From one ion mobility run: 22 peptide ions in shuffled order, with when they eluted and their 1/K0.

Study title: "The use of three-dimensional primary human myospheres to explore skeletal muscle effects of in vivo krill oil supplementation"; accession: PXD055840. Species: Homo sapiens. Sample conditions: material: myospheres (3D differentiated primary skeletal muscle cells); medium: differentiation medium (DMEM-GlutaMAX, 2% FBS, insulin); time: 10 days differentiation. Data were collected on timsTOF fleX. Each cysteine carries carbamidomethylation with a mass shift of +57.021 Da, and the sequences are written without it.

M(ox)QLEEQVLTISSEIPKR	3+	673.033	31.5	0.925
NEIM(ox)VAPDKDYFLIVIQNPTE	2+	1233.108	39.6	1.264
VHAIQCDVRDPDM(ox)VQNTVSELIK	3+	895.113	29.1	0.981
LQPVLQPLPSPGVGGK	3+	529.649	29.3	0.855
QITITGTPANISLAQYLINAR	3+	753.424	40.7	0.991
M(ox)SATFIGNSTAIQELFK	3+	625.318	38.2	0.883
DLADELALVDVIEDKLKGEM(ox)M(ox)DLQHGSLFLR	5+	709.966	42.0	0.937
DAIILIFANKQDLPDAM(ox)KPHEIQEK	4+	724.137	31.1	0.950
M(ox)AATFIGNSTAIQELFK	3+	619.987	39.9	0.872
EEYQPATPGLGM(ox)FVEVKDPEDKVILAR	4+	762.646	31.6	1.016
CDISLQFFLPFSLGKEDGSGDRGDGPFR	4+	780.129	41.6	1.002
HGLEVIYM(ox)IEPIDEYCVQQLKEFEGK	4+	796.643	36.1	0.966
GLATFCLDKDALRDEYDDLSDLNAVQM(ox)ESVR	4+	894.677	35.9	1.056
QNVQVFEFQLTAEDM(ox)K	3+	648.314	33.3	0.879
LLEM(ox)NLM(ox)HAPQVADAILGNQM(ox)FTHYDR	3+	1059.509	33.0	1.201
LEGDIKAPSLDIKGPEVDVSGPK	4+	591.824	27.5	0.919
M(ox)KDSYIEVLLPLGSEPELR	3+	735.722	36.6	0.906
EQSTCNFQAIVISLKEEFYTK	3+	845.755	41.4	1.057
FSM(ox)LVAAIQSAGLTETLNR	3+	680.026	37.2	0.933
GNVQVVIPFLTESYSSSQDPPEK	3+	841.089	38.8	0.978
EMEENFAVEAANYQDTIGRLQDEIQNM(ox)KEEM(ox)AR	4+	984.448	36.1	1.043
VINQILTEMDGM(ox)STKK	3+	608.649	26.4	0.860